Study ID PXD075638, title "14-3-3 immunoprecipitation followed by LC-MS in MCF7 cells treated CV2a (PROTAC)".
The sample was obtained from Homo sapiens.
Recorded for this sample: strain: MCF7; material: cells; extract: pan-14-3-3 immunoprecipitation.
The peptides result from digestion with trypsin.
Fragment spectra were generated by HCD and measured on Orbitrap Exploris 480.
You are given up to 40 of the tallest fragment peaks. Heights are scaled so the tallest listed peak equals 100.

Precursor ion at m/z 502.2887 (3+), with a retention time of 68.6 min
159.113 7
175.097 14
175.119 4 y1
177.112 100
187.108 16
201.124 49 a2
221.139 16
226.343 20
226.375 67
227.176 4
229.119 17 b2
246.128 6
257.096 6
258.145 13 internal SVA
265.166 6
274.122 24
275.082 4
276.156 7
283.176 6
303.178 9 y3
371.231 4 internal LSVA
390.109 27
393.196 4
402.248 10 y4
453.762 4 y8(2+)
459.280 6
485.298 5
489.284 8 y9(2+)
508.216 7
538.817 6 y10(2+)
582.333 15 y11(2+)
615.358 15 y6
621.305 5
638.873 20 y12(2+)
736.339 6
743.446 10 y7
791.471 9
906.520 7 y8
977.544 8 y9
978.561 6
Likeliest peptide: N(+0.98)LLSVAYKNVVGAR (confidence 95%)
Modifications: deamidation on N1 | Elemental formula: C67H113N19O20 | Error: +2.2 ppm | Matched intensity: 35% | Backbone bonds with an ion: 10 of 13 | Order taken from the database: N1-L2, N9-V10, G12-A13